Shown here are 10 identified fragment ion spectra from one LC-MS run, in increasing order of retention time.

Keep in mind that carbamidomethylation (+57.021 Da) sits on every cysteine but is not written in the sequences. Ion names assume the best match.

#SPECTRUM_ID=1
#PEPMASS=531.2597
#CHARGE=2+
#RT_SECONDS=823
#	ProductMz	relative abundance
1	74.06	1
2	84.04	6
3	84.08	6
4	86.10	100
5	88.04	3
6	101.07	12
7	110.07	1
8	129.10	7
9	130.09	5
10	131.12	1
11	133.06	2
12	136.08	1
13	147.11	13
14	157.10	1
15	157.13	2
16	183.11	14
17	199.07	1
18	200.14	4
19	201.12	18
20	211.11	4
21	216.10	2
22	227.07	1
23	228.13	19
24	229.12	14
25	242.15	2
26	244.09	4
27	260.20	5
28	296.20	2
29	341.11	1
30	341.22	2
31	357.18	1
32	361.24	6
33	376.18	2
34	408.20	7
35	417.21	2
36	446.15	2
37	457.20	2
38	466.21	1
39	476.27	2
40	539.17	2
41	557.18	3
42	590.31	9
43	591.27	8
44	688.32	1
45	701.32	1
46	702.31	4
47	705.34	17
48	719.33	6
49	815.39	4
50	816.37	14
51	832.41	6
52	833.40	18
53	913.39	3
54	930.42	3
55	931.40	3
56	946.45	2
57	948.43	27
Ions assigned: y(1) +K 147.11, y(2) +L 260.20, y(3) +T 361.24, y(4) +D 476.27, y(5) +N 590.31, y(6) +D 705.34, y(7) +Q 833.40, y(7)^2 417.21, y(8) +D 948.43, b(2) +LD 229.12, b(3) +Q 357.18, y(1)-H2O 129.10, y(1)-NH3 130.09, y(6)-NH3 688.32, y(7)-H2O 815.39, y(7)-NH3 816.37, y(7)-H2O^2 408.20, y(8)-H2O 930.42, y(8)-NH3 931.40, y(8)-NH3^2 466.21, b(2)-H2O 211.11, a(2) 201.12, int DQ-CO 216.10, int DQ 244.09, int DNDT 446.15, T immonium 74.06, Q-NH3 immonium 84.04, K-NH3 immonium 84.08, L/I immonium 86.10, D immonium 88.04, Q immonium 101.07
Call: LDQDNDTLK (prob. 99%)
Precursor mass error: +1.1 ppm; Backbone bonds with an ion: 8 of 8; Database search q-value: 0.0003

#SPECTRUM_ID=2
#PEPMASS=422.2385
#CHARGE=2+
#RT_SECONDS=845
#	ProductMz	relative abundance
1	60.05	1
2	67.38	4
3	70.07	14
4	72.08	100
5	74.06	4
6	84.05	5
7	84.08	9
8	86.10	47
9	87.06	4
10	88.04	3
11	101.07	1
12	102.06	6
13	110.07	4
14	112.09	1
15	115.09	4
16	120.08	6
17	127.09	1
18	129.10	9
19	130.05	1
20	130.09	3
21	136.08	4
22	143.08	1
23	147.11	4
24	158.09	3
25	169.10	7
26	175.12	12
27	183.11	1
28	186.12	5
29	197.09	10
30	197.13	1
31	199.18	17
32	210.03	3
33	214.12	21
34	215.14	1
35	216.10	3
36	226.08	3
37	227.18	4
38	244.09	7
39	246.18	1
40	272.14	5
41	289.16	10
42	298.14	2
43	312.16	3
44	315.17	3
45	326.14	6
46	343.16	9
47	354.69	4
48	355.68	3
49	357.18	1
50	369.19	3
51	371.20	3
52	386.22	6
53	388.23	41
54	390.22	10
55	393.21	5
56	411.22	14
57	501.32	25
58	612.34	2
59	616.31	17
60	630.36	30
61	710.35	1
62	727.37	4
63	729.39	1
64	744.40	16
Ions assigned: y(1) +R 175.12, y(2) +N 289.16, y(3) +V 388.23, y(4) +I 501.32, y(5) +E 630.36, y(6) +N 744.40, b(2) +VN 214.12, b(3) +E 343.16, y(1)-NH3 158.09, y(2)-NH3 272.14, y(3)-NH3 371.20, y(5)-H2O 612.34, y(6)-NH3 727.37, b(2)-NH3 197.09, b(3)-NH3 326.14, a(2) 186.12, a(3) 315.17, int NE-CO 216.10, int NE-H2O 226.08, int NE 244.09, int NEI 357.18, V immonium 72.08, E-H2O immonium 84.05, L/I immonium 86.10, N immonium 87.06, E immonium 102.06, R-NH3 immonium 112.09
Call: VNEIVNR (prob. 99%)
Precursor mass error: +1.7 ppm; Backbone bonds with an ion: 6 of 6; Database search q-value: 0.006

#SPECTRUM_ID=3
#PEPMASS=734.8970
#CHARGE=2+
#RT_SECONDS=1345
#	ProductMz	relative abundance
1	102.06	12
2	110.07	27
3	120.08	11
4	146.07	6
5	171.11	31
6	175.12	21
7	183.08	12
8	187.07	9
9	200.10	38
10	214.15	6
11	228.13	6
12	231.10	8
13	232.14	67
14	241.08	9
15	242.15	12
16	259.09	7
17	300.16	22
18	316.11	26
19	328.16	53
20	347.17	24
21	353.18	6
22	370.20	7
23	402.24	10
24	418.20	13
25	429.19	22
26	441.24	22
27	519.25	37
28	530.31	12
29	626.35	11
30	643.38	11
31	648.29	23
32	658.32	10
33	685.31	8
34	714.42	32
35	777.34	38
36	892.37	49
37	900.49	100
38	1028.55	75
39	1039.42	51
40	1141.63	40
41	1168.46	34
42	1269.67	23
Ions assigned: y(1) +R 175.12, y(3) +QV 402.24, y(4) +Q 530.31, y(5) +L 643.38, y(6) +A 714.42, y(8) +GE 900.49, y(9) +Q 1028.55, y(10) +L 1141.63, y(11) +Q 1269.67, b(2) +AQ 200.10, b(3) +Q 328.16, b(4) +L 441.24, y(11)-H2O^2 626.35, b(2)-NH3 183.08, int GE 187.07, int QL-CO 214.15, int QV 228.13, int QL 242.15, int QQL 370.20, E immonium 102.06
Call: AQQLQGEALQQVR (prob. 99%)
Precursor mass error: +0.0 ppm; Backbone bonds with an ion: 9 of 12; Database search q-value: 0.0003
Probably mixed in: LGEEFDEETADGR, 2+, precursor 734.31. Ions: b(2) 171.11, y(2) 232.14, b(3) 300.16, y(3) 347.17, y(4) 418.20, b(4) 429.19, y(5) 519.25, y(6) 648.29, y(7) 777.34, y(8) 892.37

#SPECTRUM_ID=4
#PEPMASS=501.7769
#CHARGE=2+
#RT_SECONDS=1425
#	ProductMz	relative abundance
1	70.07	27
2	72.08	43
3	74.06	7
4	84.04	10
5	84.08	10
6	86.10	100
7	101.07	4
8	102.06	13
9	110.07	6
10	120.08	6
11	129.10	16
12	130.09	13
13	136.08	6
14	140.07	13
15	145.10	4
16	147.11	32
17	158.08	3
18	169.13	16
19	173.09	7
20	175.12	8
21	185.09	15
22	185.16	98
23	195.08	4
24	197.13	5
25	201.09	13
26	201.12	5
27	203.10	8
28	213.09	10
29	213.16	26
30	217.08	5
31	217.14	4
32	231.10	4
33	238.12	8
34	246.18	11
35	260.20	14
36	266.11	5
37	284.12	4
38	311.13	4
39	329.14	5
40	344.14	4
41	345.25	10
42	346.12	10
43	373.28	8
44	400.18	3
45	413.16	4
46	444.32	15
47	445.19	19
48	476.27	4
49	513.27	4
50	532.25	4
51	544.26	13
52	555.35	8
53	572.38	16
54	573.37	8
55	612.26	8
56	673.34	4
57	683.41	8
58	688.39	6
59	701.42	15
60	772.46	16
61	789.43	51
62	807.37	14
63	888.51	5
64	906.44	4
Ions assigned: y(1) +K 147.11, y(2) +L 260.20, y(3) +L 373.28, y(4) +A 444.32, y(5) +Q 572.38, y(6) +E 701.42, y(7) +A 772.46, b(2) +ET 231.10, y(1)-H2O 129.10, y(1)-NH3 130.09, y(5)-NH3 555.35, y(6)-H2O 683.41, b(2)-H2O 213.09, b(3)-H2O 284.12, b(4)-H2O 413.16, b(6)-H2O 612.26, a(1) 102.06, a(2) 203.10, int AEQ-H2O 311.13, int AEQ 329.14, T immonium 74.06, E-H2O immonium 84.04, K-NH3 immonium 84.08, L/I immonium 86.10, Q immonium 101.07
Call: ETAEQALLK (prob. 99%)
Precursor mass error: -0.1 ppm; Backbone bonds with an ion: 7 of 8; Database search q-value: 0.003

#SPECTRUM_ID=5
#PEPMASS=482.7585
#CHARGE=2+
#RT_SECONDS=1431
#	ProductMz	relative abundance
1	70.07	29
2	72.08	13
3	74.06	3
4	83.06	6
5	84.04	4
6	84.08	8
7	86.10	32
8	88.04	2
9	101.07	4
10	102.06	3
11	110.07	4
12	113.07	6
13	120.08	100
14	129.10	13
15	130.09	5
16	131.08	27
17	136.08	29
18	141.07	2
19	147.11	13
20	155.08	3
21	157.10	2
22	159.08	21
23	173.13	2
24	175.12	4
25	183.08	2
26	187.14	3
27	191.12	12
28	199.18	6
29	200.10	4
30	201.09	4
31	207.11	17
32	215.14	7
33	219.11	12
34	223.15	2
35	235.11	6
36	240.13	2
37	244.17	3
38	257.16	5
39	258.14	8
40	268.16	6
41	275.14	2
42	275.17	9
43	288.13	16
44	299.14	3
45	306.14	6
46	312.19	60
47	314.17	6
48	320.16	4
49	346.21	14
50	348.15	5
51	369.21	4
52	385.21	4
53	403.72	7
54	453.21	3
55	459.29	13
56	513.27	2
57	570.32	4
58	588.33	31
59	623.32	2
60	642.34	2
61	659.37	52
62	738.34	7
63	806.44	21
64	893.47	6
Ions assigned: y(1) +K 147.11, y(2) +Q 275.17, y(3) +A 346.21, y(4) +L 459.29, y(5) +E 588.33, y(6) +A 659.37, y(7) +F 806.44, y(7)^2 403.72, y(8) +S 893.47, b(2) +AS 159.08, b(3) +F 306.14, y(1)-H2O 129.10, y(1)-NH3 130.09, y(2)-H2O 257.16, y(2)-NH3 258.14, y(5)-H2O 570.32, y(6)-NH3 642.34, b(2)-H2O 141.07, b(3)-H2O 288.13, a(2) 131.08, int AE-H2O 183.08, int FA-CO 191.12, int AQ 200.10, int AE 201.09, int SF-CO 207.11, int FA 219.11, int SF 235.11, int AEL 314.17, int FAE 348.15, int AELA 385.21, E-H2O immonium 84.04, K-NH3 immonium 84.08, L/I immonium 86.10, Q immonium 101.07, E immonium 102.06, F immonium 120.08
Call: ASFAELAQK (prob. 99%)
Precursor mass error: -0.1 ppm; Backbone bonds with an ion: 8 of 8; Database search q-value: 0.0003

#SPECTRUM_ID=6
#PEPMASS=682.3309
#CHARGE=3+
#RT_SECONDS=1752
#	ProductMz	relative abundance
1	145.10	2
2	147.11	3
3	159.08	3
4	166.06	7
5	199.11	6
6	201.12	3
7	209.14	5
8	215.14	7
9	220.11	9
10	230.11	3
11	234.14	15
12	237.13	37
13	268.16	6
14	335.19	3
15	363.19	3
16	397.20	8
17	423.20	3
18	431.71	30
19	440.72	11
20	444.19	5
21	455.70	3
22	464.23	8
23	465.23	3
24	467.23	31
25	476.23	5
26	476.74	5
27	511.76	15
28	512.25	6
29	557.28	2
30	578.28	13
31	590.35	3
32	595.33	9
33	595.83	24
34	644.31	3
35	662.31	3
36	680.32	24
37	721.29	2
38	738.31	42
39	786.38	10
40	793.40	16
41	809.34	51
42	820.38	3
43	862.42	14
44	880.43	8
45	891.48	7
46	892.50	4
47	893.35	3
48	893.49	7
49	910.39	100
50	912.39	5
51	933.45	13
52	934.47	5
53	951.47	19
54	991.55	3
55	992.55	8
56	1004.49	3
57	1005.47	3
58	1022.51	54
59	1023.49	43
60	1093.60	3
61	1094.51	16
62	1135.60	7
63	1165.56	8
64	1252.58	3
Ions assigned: y(1) +K 147.11, y(2) +S 234.14, y(3) +E 363.19, y(4) +T 464.23, y(5) +N 578.28, y(6) +C 738.31, y(7) +A 809.34, y(8) +T 910.39, y(8)^2 455.70, y(10) +AI 1094.51, y(11) +A 1165.56, y(12) +S 1252.58, b(2) +VH 237.13, b(4) +PM 465.23, b(6) +SQ 680.32, b(7) +L 793.40, b(7)^2 397.20, b(8) +S 880.43, b(8)^2 440.72, b(9) +A 951.47, b(9)^2 476.23, b(10) +A 1022.51, b(10)^2 511.76, b(11) +I 1135.60, y(6)-NH3 721.29, b(6)-H2O 662.31, b(8)-H2O 862.42, b(8)-H2O^2 431.71, b(9)-H2O 933.45, b(9)-H2O^2 467.23, b(10)-H2O 1004.49, b(10)-NH3 1005.47, a(2) 209.14, int SA 159.08, int LS 201.12, int IT 215.14, int SAA 230.11, int PMSQ 444.19, int PMSQL 557.28, int PMSQLS 644.31, b(9)^2 iso1 476.74
Call: VHPMSQLSAAITACNTESK (prob. 99%)
Precursor mass error: -0.4 ppm; Backbone bonds with an ion: 15 of 18; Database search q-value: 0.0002

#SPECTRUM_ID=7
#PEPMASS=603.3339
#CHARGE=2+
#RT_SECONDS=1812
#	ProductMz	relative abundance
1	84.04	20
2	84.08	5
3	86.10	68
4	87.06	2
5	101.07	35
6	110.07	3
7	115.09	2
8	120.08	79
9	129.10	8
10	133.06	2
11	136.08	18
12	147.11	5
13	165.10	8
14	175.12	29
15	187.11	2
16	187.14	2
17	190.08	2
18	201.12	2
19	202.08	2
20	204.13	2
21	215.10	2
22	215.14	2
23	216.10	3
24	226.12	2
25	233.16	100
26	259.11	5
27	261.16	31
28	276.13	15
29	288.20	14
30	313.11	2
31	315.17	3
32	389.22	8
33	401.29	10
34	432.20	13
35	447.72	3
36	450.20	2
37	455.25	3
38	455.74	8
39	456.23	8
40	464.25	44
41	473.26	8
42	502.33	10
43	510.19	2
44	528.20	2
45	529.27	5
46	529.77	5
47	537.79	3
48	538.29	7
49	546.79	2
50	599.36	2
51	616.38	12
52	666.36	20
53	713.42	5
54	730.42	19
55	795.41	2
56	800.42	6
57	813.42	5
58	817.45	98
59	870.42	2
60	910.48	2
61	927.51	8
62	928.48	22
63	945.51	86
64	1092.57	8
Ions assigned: y(1) +R 175.12, y(2) +L 288.20, y(3) +L 401.29, y(4) +T 502.33, y(5) +N 616.38, y(6) +N 730.42, y(7) +S 817.45, y(8) +Q 945.51, y(8)^2 473.26, y(9) +F 1092.57, y(9)^2 546.79, b(2) +LF 261.16, b(3) +Q 389.22, y(7)-NH3 800.42, y(8)-H2O 927.51, y(8)-NH3 928.48, y(8)-H2O^2 464.25, y(9)-H2O^2 537.79, a(2) 233.16, int TL-CO 187.14, int SN 202.08, int TL 215.14, int QS 216.10, int FQ 276.13, Q-NH3 immonium 84.04, L/I immonium 86.10, N immonium 87.06, Q immonium 101.07, F immonium 120.08
Call: LFQSNNTLLR (prob. 99%)
Precursor mass error: -2.6 ppm; Backbone bonds with an ion: 9 of 9; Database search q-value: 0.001

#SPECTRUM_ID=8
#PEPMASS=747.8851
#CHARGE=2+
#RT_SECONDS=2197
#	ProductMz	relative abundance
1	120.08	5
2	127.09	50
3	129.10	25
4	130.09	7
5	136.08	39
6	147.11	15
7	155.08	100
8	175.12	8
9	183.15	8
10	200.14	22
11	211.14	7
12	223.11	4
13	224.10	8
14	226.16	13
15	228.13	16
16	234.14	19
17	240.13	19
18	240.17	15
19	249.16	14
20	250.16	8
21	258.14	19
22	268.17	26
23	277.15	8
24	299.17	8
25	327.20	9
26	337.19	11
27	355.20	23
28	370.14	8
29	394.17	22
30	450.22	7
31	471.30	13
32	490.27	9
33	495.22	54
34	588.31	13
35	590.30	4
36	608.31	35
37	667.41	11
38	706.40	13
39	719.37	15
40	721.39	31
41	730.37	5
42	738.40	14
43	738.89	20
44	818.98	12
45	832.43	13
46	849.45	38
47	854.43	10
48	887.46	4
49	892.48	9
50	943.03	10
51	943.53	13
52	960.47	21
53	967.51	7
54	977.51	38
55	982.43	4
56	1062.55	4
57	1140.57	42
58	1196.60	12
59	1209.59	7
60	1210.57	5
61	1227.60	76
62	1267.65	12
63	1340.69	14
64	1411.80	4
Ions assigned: y(1) +K 147.11, y(2) +S 234.14, y(3) +C 394.17, y(4) +T 495.22, y(5) +L 608.31, y(6) +L 721.39, y(7) +Q 849.45, y(8) +Q 977.51, y(9) +Y 1140.57, y(10) +S 1227.60, y(11) +L 1340.69, y(12)^2 +P 719.37, b(2) +GP 155.08, b(3) +L 268.17, b(4) +S 355.20, b(8) 887.46, y(1)-H2O 129.10, y(1)-NH3 130.09, y(8)-NH3 960.47, y(10)-H2O 1209.59, y(10)-NH3 1210.57, b(3)-H2O 250.16, b(4)-H2O 337.19, a(2) 127.09, a(3) 240.17, a(4) 327.20, int PL-CO 183.15, int PL 211.14, Y immonium 136.08
Call: GPLSYQQLLTCSK (prob. 99%)
Precursor mass error: +0.6 ppm; Backbone bonds with an ion: 12 of 12; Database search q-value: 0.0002

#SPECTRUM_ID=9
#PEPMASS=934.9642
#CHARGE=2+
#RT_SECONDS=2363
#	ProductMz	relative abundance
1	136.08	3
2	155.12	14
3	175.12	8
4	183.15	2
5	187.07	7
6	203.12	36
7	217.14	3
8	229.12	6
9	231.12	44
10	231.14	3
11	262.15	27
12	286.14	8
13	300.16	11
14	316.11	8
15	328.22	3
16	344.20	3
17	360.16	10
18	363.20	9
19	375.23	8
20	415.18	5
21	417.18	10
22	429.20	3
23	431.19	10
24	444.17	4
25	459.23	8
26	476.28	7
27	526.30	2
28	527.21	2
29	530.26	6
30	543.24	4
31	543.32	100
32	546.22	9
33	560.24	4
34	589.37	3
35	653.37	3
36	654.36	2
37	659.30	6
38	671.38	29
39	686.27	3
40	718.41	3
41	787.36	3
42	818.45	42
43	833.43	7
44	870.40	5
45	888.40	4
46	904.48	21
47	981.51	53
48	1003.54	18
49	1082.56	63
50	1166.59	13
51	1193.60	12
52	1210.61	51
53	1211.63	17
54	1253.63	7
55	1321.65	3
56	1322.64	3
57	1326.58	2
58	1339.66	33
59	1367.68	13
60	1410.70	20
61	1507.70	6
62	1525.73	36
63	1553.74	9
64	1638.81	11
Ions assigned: y(1) +R 175.12, y(2) +S 262.15, y(3) +I 375.23, y(5) +PA 543.32, y(6) +Q 671.38, y(7) +F 818.45, y(8) +Y 981.51, y(9) +T 1082.56, y(10) +Q 1210.61, y(11) +E 1339.66, y(12) +A 1410.70, y(13) +D 1525.73, y(14) +I 1638.81, b(2) +VM 231.12, b(3) +I 344.20, b(4) +D 459.23, b(5) +A 530.26, b(6) +E 659.30, b(7) +Q 787.36, b(8) +T 888.40, y(5)-NH3 526.30, y(6)-H2O 653.37, y(10)-NH3 1193.60, y(11)-H2O 1321.65, y(11)-NH3 1322.64, y(13)-H2O 1507.70, b(8)-H2O 870.40, a(2) 203.12, int DA 187.07, int ID 229.12, int IDA 300.16, int DAE 316.11, int MID 360.16, int MIDA 431.19, int DAEQ 444.17, Y immonium 136.08
Call: VMIDAEQTYFQPAISR (prob. 99%)
Precursor mass error: +0.0 ppm; Backbone bonds with an ion: 13 of 15; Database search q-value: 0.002

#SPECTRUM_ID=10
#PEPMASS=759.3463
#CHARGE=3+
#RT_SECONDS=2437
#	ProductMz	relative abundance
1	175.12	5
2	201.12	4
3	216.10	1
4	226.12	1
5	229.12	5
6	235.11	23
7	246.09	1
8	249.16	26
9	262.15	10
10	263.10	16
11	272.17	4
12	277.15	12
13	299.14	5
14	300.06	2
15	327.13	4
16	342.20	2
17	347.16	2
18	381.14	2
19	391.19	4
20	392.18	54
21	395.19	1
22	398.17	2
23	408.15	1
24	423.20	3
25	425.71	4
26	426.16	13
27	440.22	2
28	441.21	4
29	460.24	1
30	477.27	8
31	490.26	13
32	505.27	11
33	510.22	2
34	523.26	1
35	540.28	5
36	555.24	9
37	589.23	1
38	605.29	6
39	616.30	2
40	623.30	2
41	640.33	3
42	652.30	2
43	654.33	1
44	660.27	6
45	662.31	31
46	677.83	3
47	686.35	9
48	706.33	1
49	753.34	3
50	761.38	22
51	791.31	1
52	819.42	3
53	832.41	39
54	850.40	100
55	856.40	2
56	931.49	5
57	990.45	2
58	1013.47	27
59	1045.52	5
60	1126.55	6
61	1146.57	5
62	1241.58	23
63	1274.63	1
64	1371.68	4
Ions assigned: y(1) +R 175.12, y(3) +SE 391.19, y(4) +V 490.26, y(5) +D 605.29, y(6) +G 662.31, y(7) +V 761.38, y(8) +A 832.41, y(9) +V 931.49, y(10) +N 1045.52, y(11) +T 1146.57, y(13) +GA 1274.63, y(14) +P 1371.68, y(14)^2 686.35, b(2) +DF 263.10, b(3) +Y 426.16, b(4) +Y 589.23, b(5) +A 660.27, b(6) +M 791.31, y(14)-NH3^2 677.83, b(3)-H2O 408.15, a(2) 235.11, a(3) 398.17, precursor-H2O^3 753.34, int PGA 226.12, int PGATN 441.21, int PGATNV 540.28
Call: DFYYAMNPGATNVAVGDVSER (prob. 99%)
Precursor mass error: -2.0 ppm; Backbone bonds with an ion: 17 of 20; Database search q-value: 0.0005
Probably mixed in: YIDLYPTFQDSR, 2+, precursor 759.37. Ions: y(2) 262.15, b(2) 277.15, b(3) 392.18, b(4) 505.27, y(5) 652.30, y(7) 850.40, y(8) 1013.47, y(9) 1126.55, y(10) 1241.58

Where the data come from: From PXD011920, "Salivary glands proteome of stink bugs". Comparative proteomics of salivary glands from two phytophagous stink bugs, the invasive brown marmorated stink bug and the native southern green stink bug, to characterise salivary proteins potentially involved in plant-insect interactions. Salivary glands were dissected from mature females of each species and analysed by LC-MS/MS. Sample conditions: material: salivary glands (mature females); extract: soluble protein, trypsin digest. Proteins were digested with trypsin. The instrument was Q Exactive Plus.